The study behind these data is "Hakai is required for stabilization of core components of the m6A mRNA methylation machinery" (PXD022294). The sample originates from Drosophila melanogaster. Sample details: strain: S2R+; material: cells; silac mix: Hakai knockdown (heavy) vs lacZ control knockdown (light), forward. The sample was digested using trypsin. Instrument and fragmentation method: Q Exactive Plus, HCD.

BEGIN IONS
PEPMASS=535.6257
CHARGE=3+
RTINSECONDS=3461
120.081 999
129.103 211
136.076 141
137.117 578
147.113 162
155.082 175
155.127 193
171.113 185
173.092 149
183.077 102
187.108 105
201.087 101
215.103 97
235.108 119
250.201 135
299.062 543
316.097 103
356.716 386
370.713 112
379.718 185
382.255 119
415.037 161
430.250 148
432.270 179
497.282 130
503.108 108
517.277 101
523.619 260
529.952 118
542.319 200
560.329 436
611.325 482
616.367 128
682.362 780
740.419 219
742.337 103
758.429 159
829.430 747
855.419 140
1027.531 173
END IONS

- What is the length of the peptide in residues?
  It has 14 residues.

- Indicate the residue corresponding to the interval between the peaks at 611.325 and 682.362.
  gap=71.037; residue=alanine (A); residue mass=71.037

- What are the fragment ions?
  155.127: y1 +K[+8.0142]
382.255: y3 +NI
497.282: y4 +D
611.325: y5 +N
682.362: y6 +A
829.430: y7 +F
1027.531: y9 +PT
201.087: b2 +EA
137.117: y1-H2O
250.201: y2-H2O
183.077: b2-H2O
432.270: b4-H2O
560.329: b5-H2O
758.429: b7-H2O
379.718: b7-H2O(2+)
173.092: a2
529.952: prec-NH3(3+)
120.081: Imm-F

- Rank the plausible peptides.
  EALK[+8.0142]QPTFANDNIK[+8.0142]
Confidence: confident, 99%